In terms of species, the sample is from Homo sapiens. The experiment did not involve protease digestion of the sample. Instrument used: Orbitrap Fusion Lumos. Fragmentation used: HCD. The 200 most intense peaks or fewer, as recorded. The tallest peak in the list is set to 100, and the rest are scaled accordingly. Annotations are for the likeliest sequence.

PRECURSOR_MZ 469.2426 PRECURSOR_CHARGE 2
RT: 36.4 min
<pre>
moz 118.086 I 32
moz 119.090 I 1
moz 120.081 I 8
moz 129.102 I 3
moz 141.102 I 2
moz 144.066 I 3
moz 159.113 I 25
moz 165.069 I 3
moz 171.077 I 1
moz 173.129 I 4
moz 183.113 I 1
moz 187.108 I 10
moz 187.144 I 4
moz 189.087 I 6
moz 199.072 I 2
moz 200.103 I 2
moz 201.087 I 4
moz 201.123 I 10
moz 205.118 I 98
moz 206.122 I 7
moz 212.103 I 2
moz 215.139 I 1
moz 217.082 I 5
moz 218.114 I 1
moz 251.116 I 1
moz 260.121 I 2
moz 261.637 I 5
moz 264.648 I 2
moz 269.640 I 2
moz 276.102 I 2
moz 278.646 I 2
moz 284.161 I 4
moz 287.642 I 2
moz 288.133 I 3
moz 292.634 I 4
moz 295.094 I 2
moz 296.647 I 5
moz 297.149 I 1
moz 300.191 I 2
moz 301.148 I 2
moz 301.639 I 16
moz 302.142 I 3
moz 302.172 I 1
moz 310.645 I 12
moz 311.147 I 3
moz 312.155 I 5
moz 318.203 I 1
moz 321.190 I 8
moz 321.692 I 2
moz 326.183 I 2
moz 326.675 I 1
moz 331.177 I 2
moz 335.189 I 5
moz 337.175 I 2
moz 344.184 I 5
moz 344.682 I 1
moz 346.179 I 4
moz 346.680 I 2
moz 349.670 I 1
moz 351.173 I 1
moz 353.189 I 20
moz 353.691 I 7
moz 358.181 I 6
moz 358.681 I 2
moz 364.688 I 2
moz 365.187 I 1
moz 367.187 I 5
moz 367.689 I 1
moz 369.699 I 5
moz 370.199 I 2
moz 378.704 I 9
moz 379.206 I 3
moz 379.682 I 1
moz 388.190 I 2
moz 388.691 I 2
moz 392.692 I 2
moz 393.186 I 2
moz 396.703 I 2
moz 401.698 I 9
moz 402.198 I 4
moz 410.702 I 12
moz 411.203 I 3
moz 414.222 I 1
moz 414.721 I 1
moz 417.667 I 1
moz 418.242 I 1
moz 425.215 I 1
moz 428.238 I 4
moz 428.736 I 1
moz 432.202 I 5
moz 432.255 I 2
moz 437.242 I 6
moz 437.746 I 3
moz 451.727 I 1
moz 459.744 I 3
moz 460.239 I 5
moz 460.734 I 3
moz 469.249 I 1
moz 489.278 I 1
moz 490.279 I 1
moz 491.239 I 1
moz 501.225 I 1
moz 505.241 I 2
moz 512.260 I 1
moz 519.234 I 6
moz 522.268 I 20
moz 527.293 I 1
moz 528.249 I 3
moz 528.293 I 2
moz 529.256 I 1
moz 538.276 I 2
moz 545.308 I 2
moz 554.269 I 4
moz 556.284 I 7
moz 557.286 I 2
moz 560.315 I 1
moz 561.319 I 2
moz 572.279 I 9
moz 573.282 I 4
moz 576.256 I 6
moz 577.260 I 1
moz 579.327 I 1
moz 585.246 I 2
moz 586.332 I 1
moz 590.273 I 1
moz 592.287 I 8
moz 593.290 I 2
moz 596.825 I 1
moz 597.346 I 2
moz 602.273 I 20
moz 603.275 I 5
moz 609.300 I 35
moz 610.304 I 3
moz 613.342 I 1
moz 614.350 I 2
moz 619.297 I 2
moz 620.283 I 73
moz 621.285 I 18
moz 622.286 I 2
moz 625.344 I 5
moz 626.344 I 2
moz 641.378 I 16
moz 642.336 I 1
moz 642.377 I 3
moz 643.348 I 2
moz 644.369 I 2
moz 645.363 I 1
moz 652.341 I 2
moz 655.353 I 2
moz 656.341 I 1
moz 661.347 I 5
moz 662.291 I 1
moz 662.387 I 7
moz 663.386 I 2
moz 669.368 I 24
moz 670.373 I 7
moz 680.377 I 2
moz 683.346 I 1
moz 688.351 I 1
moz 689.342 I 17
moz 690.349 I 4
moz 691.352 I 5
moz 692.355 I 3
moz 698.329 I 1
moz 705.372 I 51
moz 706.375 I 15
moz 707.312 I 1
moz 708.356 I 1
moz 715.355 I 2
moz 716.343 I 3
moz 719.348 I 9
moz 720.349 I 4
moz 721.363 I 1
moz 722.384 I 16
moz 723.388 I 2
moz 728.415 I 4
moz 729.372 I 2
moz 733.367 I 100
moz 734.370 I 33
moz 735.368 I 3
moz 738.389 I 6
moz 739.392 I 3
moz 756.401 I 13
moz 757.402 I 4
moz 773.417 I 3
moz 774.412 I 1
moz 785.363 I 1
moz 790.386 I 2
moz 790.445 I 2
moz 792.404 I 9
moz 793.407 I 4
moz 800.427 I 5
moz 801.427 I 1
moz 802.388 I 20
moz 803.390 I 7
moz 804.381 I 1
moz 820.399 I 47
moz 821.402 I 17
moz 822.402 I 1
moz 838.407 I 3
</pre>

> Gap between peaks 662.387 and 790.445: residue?
Here the gap is 128.058, a match for glutamine (Q) with its residue mass of 128.059.

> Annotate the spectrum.
m/z 118.086: y1
m/z 205.118: y2
m/z 318.203: y3
m/z 662.387: y6
m/z 790.445: y7
m/z 276.102: b2
m/z 432.202: b3
m/z 519.234: b4
m/z 260.121: b4++
m/z 620.283: b5
m/z 310.645: b5++
m/z 733.367: b6
m/z 367.187: b6++
m/z 820.399: b7
m/z 410.702: b7++
m/z 187.108: y2-H2O
m/z 300.191: y3-H2O
m/z 644.369: y6-H2O
m/z 645.363: y6-NH3
m/z 773.417: y7-NH3
m/z 212.103: b2-CH4SO
m/z 501.225: b4-H2O
m/z 251.116: b4-H2O++
m/z 556.284: b5-CH4SO
m/z 602.273: b5-H2O
m/z 301.639: b5-H2O++
m/z 669.368: b6-CH4SO
m/z 715.355: b6-H2O
m/z 716.343: b6-NH3
m/z 358.181: b6-H2O++
m/z 756.401: b7-CH4SO
m/z 802.388: b7-H2O
m/z 401.698: b7-H2O++
m/z 491.239: a4
m/z 592.287: a5
m/z 705.372: a6
m/z 792.404: a7
m/z 437.242: parent-CH4SO++
m/z 460.239: parent-H2O++
m/z 460.734: parent-NH3++
m/z 171.077: ST-H2O internal
m/z 173.129: LS-CO internal
m/z 183.113: LS-H2O internal
m/z 187.144: TL-CO internal
m/z 189.087: ST internal
m/z 201.123: LS internal
m/z 215.139: TL internal
m/z 284.161: STL-H2O internal
m/z 302.172: STL internal
m/z 119.090: y1 13C
m/z 206.122: y2 13C
m/z 302.142: b5-H2O++ 13C
m/z 311.147: b5++ 13C
m/z 358.681: b6-H2O++ 13C
m/z 367.689: b6++ 13C
m/z 402.198: b7-H2O++ 13C
m/z 411.203: b7++ 13C
m/z 437.746: parent-CH4SO++ 13C
m/z 557.286: b5-CH4SO 13C
m/z 593.290: a5 13C
m/z 603.275: b5-H2O 13C
m/z 621.285: b5 13C
m/z 622.286: b5 13C2
m/z 663.386: y6 13C
m/z 670.373: b6-CH4SO 13C
m/z 706.375: a6 13C
m/z 734.370: b6 13C
m/z 735.368: b6 13C2
m/z 757.402: b7-CH4SO 13C
m/z 793.407: a7 13C
m/z 803.390: b7-H2O 13C
m/z 821.402: b7 13C
m/z 822.402: b7 13C2

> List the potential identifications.
M[Oxidation]QRSTLSV
Assignment confidence: confident

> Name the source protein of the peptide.
Phosphatidylinositol 3,4,5-trisphosphate-dependent Rac exchanger 1 protein (PREX1, Q8TCU6), residues 1587 to 1594.

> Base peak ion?
The ion b6 gives the peak at m/z 733.367; it corresponds to the first 6 residues (MQRSTL), charge 1+.

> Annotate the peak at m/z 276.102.
Ion: b2. m/z: 276.102. Corresponds to the first 2 residues (MQ), charge 1+.

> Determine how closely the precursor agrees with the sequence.
That is an error of +0.8 ppm, since the calculated m/z is 469.2422.